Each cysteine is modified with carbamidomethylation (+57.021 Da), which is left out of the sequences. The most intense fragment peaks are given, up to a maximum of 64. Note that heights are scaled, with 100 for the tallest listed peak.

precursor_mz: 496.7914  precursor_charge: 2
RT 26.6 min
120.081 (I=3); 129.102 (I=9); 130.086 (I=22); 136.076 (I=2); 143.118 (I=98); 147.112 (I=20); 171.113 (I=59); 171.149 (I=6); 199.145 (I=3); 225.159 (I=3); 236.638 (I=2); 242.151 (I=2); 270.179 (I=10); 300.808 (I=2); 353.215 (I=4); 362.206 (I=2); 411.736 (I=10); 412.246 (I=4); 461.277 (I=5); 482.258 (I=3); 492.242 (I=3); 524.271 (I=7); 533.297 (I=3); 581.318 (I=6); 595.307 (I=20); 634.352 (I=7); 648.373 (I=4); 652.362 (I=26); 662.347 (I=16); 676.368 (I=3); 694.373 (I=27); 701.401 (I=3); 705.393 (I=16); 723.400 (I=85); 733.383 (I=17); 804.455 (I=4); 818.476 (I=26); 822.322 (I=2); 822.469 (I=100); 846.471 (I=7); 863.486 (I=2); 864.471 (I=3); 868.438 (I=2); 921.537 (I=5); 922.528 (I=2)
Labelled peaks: 129.102 = y1-18; 130.086 = y1-17; 143.118 = a2; 147.112 = y1; 171.113 = b2; 171.149 = internal VV-28; 199.145 = internal VV; 242.151 = internal VAA; 270.179 = b3; 362.206 = y7(2+); 411.736 = y8(2+); 482.258 = y4; 634.352 = y6-18; 652.362 = y6; 662.347 = b7; 705.393 = y7-18; 723.400 = y7; 733.383 = b8; 804.455 = y8-18; 818.476 = a9; 822.469 = y8; 846.471 = b9; 921.537 = y9
Peptide candidates: {"AVVAAVEALK and a sodium ion in place of a proton (+21.982 Da), position not fixed by the fragments": "90%"}

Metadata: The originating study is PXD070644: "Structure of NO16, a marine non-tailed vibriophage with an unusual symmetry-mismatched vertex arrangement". Species in the dataset: Vibrio anguillarum and Elsinorevirus NO16. Sample details: material: SDS-PAGE gel band (60 kDa) of purified phage preparation; extract: in-gel trypsin digestion. Digestion enzyme: trypsin. Acquisition: HCD on Orbitrap Exploris 240.